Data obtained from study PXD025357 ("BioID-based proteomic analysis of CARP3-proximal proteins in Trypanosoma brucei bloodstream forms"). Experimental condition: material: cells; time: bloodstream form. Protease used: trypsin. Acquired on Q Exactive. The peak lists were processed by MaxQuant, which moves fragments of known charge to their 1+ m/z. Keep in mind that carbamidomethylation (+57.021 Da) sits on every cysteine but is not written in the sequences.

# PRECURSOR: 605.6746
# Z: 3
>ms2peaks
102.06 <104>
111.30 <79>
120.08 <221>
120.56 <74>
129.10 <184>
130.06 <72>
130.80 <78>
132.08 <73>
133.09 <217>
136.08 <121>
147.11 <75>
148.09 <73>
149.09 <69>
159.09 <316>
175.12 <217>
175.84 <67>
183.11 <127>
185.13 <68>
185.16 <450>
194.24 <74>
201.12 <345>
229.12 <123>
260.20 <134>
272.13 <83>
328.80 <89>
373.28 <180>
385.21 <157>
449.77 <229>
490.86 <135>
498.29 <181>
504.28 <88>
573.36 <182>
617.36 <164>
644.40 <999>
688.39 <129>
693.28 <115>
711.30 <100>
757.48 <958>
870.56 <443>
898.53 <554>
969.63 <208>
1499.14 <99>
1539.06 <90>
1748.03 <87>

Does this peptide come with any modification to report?
Negative.

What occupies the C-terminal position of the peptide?
Lysine, symbol K.

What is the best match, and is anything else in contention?
1) EVGDGTTSVVILAAELLK | secure, 99%

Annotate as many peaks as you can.
102.06 a1, 129.10 y1-H2O, 147.11 y1, 185.13 int(LA), 201.12 a2, 229.12 b2, 260.20 y2, 373.28 y3, 385.21 int(LAAE), 573.36 y5, 644.40 y6, 757.48 y7, 870.56 y8, 969.63 y9

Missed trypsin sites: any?
None were missed.